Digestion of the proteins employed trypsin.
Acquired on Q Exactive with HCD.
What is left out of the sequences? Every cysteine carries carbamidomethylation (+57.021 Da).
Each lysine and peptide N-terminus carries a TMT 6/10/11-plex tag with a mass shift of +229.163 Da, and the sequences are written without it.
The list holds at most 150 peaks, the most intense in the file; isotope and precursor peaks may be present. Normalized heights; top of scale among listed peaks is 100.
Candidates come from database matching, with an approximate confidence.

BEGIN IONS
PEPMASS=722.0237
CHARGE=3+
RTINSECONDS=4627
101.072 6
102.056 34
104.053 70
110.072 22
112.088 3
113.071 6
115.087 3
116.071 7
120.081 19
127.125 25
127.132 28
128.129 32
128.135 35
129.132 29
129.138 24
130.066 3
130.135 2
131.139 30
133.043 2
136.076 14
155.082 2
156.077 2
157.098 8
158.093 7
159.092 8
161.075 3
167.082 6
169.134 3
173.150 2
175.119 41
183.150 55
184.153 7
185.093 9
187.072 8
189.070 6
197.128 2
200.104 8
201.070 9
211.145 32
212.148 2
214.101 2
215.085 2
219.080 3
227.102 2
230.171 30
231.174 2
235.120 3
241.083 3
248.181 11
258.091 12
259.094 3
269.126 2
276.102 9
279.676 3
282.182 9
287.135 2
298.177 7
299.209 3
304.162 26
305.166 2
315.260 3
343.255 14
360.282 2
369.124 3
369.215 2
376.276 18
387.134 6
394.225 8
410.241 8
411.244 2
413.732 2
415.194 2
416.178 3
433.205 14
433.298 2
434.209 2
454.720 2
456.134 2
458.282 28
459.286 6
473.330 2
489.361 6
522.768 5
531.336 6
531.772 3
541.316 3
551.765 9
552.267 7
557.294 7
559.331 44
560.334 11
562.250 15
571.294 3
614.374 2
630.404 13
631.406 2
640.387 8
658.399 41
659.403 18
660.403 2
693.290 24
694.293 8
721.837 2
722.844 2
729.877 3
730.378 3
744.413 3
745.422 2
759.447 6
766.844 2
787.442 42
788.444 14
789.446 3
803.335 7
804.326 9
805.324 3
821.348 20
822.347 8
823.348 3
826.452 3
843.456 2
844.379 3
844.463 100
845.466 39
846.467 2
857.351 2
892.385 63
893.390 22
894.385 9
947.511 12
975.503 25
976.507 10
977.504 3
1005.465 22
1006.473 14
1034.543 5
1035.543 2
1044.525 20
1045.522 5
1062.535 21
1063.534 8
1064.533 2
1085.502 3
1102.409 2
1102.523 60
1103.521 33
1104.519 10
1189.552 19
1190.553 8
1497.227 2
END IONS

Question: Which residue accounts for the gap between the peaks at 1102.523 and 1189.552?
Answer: Subtraction gives 87.029, which matches the residue mass of serine (S) (87.032).

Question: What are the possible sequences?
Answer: LDTVEGMSPLAQMEEER - very high, 99%

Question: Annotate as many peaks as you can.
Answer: 101.072 (immonium Q) | 102.056 (immonium E) | 104.053 (immonium M) | 112.088 (immonium R-NH3) | 127.125 (reporter ion) | 127.132 (reporter ion) | 128.129 (reporter ion) | 128.135 (reporter ion) | 129.132 (reporter ion) | 129.138 (reporter ion) | 130.135 (reporter ion) | 131.139 (reporter ion) | 157.098 (int(SP-CO)) | 158.093 (y1-NH3+) | 161.075 (int(GM-CO)) | 167.082 (int(SP-H2O)) | 175.119 (y1+) | 183.150 (int(PL-CO)) | 184.153 (int(PL-CO) isotope) | 185.093 (int(SP)) | 187.072 (int(EG)) | 189.070 (int(GM)) | 200.104 (int(AQ)) | 201.070 (int(MS-H2O)) | 211.145 (int(PL)) | 212.148 (int(PL) isotope) | 219.080 (int(MS)) | 230.171 (intact tag) | 231.174 (intact tag isotope) | 241.083 (int(EE-H2O)) | 258.091 (int(GMS-H2O)) | 259.094 (int(EE)) | 276.102 (int(GMS)) | 282.182 (int(PLA)) | 287.135 (y2-NH3+) | 298.177 (int(SPL)) | 304.162 (y2+) | 305.166 (y2+ isotope) | 315.260 (a1+) | 343.255 (b1+) | 369.215 (int(SPLA)) | 410.241 (int(PLAQ)) | 411.244 (int(PLAQ) isotope) | 415.194 (y3-H2O+) | 416.178 (y3-NH3+) | 433.205 (y3+) | 434.209 (y3+ isotope) | 458.282 (b2+) | 459.286 (b2+ isotope) | 531.336 (a3+) | 541.316 (b3-H2O+) | 551.765 (y9++) | 552.267 (y9++ isotope) | 559.331 (b3+) | 560.334 (b3+ isotope) | 562.250 (y4+) | 630.404 (a4+) | 631.406 (a4+ isotope) | 640.387 (b4-H2O+) | 658.399 (b4+) | 659.403 (b4+ isotope) | 660.403 (b4+ 2nd isotope) | 693.290 (y5+) | 694.293 (y5+ isotope) | 759.447 (a5+) | 787.442 (b5+) | 788.444 (b5+ isotope) | 789.446 (b5+ 2nd isotope) | 803.335 (y6-H2O+) | 804.326 (y6-NH3+) | 805.324 (y6-NH3+ isotope) | 821.348 (y6+) | 822.347 (y6+ isotope) | 823.348 (y6+ 2nd isotope) | 826.452 (b6-H2O+) | 844.463 (b6+) | 845.466 (b6+ isotope) | 846.467 (b6+ 2nd isotope) | 892.385 (y7+) | 893.390 (y7+ isotope) | 947.511 (a7+) | 975.503 (b7+) | 976.507 (b7+ isotope) | 977.504 (b7+ 2nd isotope) | 1005.465 (y8+) | 1006.473 (y8+ isotope) | 1034.543 (a8+) | 1035.543 (a8+ isotope) | 1044.525 (b8-H2O+) | 1045.522 (b8-H2O+ isotope) | 1062.535 (b8+) | 1063.534 (b8+ isotope) | 1064.533 (b8+ 2nd isotope) | 1085.502 (y9-NH3+) | 1102.523 (y9+) | 1103.521 (y9+ isotope) | 1104.519 (y9+ 2nd isotope) | 1189.552 (y10+) | 1190.553 (y10+ isotope)

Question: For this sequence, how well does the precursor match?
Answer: m/z calculated: 722.0203. Resulting error: +4.7 ppm.